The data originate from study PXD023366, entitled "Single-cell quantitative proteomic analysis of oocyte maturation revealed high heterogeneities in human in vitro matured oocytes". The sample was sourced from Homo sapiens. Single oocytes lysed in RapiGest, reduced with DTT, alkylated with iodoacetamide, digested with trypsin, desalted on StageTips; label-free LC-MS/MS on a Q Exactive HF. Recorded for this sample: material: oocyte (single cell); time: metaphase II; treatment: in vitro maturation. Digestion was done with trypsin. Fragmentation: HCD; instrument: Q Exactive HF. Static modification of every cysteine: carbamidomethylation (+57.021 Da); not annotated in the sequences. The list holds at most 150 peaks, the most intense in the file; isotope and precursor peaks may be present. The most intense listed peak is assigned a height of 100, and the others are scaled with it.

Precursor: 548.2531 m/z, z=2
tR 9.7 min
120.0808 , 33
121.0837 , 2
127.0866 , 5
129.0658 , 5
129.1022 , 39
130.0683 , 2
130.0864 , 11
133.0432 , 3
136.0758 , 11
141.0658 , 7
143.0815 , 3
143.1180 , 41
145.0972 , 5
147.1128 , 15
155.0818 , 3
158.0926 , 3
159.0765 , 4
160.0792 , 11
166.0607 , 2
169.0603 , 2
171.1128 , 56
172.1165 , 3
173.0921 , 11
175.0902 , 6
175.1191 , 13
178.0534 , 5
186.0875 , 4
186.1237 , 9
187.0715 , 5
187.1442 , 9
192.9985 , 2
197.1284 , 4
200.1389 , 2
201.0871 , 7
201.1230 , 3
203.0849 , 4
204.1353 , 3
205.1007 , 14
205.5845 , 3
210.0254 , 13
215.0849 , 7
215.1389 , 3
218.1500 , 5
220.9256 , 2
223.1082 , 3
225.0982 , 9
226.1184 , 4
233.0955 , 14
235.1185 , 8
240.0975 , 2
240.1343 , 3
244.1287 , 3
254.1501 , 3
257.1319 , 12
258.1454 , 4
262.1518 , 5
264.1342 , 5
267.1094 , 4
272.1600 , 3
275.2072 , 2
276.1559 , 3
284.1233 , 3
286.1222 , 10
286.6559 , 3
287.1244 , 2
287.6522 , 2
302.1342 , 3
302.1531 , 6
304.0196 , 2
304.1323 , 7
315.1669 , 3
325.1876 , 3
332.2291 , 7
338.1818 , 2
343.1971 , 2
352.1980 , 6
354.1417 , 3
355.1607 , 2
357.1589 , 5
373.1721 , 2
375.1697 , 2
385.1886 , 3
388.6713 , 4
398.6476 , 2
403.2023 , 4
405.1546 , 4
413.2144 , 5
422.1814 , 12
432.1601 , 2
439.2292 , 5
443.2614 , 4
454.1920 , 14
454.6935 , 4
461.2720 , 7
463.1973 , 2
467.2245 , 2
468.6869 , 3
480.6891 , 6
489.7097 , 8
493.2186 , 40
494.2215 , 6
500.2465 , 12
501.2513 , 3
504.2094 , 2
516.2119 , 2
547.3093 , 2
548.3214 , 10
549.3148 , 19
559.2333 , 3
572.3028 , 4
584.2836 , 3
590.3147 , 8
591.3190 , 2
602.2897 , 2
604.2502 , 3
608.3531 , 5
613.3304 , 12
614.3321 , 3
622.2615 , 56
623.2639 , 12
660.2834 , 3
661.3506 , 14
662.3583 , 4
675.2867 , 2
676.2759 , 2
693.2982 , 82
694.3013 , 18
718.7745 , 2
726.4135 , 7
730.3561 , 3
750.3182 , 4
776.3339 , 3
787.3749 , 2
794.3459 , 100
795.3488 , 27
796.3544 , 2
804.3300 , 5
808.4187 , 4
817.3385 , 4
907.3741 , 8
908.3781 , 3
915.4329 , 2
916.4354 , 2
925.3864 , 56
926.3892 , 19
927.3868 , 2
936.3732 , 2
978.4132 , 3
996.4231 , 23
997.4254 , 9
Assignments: 133.0432 imm C(cam), 143.1180 a2, 145.0972 internal-TA-CO, 155.0818 internal-TA-H2O, 158.0926 y1-NH3, 171.1128 b2, 172.1165 b2 isotope, 173.0921 internal-TA, 175.0902 internal-AM-CO, 175.1191 y1, 201.0871 internal-AE, 203.0849 internal-AM, 205.1007 internal-MT-CO, 215.0849 internal-MT-H2O, 233.0955 internal-MT, 262.1518 y2, 284.1233 internal-TAE-H2O, 286.1222 internal-AMT-H2O, 287.1244 internal-AMT-H2O isotope, 302.1342 internal-TAE, 302.1531 b3, 304.1323 internal-AMT, 373.1721 internal-TAEA, 375.1697 internal-AMTA, 385.1886 b4-H2O, 388.6713 y7-H2O²⁺, 403.2023 b4, 405.1546 y3-NH3, 422.1814 y3, 454.1920 y8-H2O²⁺, 454.6935 y8-H2O²⁺ isotope, 463.1973 y8²⁺, 489.7097 y9-H2O²⁺, 493.2186 y4, 494.2215 y4 isotope, 604.2502 y5-H2O, 622.2615 y5, 623.2639 y5 isotope, 675.2867 y6-H2O, 676.2759 y6-NH3, 693.2982 y6, 694.3013 y6 isotope, 776.3339 y7-H2O, 794.3459 y7, 795.3488 y7 isotope, 796.3544 y7 2nd isotope, 907.3741 y8-H2O, 908.3781 y8-H2O isotope, 925.3864 y8, 926.3892 y8 isotope, 927.3868 y8 2nd isotope, 978.4132 y9-H2O, 996.4231 y9, 997.4254 y9 isotope
Call: VAMTAEACSR
Confidence: 0.99
Mass error: +6.2 ppm | Matched intensity: 59% | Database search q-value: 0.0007 | Organism: Homo sapiens | Precursor neutral mass: 1094.492 Da